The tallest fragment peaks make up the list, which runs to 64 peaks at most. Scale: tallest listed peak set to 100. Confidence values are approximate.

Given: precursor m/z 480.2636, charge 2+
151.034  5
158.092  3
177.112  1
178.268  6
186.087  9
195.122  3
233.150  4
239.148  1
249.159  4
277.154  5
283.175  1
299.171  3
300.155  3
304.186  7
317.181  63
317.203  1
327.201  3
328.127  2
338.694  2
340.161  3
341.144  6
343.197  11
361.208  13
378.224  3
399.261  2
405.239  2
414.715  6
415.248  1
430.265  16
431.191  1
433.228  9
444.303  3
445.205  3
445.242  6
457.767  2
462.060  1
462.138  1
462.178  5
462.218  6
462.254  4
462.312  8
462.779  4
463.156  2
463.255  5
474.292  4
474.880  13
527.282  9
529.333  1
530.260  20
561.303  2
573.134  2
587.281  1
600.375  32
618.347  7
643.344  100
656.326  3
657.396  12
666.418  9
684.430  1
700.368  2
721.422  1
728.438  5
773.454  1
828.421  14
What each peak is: 317.181 [y3 +NAI]; 430.265 [y4 +I]; 529.333 [y5 +V]; 773.454 [y7 +PF]; 431.191 [b4]; 530.260 [b5 +V]; 643.344 [b6 +I]; 828.421 [b8 +NA]; 299.171 [y3-H2O]; 300.155 [y3-NH3]; 158.092 [NA-CO internal]; 186.087 [NA internal]; 327.201 [VIN internal]
Proposed sequence: DAPFVINAI (99%)
Error: +0.3 ppm; Intensity explained: 49%; Bonds covered: 5 of 8; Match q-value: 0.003; Species: Homo sapiens; Observed mass: 958.513 Da; Stretches of unproven order: D1-A2, P3-F4, N7-A8
Another precursor seems to contribute: IYPLLGATL (2+), giving 233.150 [y2]; 277.154 [b2]; 304.186 [y3]; 361.208 [y4]; 474.292 [y5]; 600.375 [b5]; 657.396 [b6]; 684.430 [y7]; 728.438 [b7]

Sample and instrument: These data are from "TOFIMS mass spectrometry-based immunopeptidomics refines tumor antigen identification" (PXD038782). Species: Homo sapiens. The sample: extract: HLA ligand immunoaffinity purification; method: Orbitrap Fusion Lumos DDA. These are peptides measured without any protease digest. The method of fragmentation was CID.